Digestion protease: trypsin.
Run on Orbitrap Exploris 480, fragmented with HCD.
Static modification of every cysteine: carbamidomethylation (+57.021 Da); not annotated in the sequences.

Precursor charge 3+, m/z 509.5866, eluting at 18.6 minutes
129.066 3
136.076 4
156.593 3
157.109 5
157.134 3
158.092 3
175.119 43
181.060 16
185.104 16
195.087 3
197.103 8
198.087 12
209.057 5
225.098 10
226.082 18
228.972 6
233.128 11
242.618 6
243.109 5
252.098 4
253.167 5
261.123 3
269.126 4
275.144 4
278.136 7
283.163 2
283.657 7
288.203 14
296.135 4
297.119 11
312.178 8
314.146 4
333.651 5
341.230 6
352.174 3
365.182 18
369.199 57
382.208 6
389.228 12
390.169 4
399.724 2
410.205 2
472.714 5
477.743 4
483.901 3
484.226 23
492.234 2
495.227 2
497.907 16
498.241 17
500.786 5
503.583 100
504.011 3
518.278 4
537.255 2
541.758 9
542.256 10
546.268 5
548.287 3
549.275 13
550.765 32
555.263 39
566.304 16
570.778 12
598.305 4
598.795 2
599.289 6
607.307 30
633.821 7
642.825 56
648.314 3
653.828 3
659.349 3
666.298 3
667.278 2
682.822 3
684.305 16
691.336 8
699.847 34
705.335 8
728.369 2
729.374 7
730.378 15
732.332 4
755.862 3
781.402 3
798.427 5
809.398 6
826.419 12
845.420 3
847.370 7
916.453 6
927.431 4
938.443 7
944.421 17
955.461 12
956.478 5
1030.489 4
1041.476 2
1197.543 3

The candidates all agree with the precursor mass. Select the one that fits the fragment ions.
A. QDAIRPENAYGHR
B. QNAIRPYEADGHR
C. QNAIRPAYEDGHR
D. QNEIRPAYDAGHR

Final answer: B, QNAIRPYEADGHR.

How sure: confident
Marked peaks: 175.119 (y1), 312.178 (y2), 156.593 (y2(2+)), 369.199 (y3), 185.104 (y3(2+)), 484.226 (y4), 242.618 (y4(2+)), 555.263 (y5), 278.136 (y5(2+)), 684.305 (y6), 847.370 (y7), 944.421 (y8), 472.714 (y8(2+)), 550.765 (y9(2+)), 607.307 (y10(2+)), 642.825 (y11(2+)), 699.847 (y12(2+)), 243.109 (b2), 314.146 (b3), 157.109 (y1-H2O), 158.092 (y1-NH3), 352.174 (y3-NH3), 537.255 (y5-H2O), 269.126 (y5-H2O(2+)), 666.298 (y6-H2O), 667.278 (y6-NH3), 333.651 (y6-H2O(2+)), 541.758 (y9-H2O(2+)), 542.256 (y9-NH3(2+)), 598.305 (y10-H2O(2+)), 598.795 (y10-NH3(2+)), 633.821 (y11-H2O(2+)), 691.336 (y12-NH3(2+)), 225.098 (b2-H2O), 226.082 (b2-NH3), 296.135 (b3-H2O), 297.119 (b3-NH3), 410.205 (b4-NH3), 566.304 (b5-NH3), 283.163 (b5-H2O(2+)), 283.657 (b5-NH3(2+)), 826.419 (b7-NH3), 955.461 (b8-NH3), 477.743 (b8-H2O(2+)), 570.778 (b10-H2O(2+)), 599.289 (b11-H2O(2+)), 503.583 (p-H2O(3+)), 195.087 (int(GH)), 233.128 (int(PY-CO)), 261.123 (int(PY)), 341.230 (int(AIR)), 390.169 (int(PYE)), 546.268 (int(RPYE)), 136.076 (Imm-Y)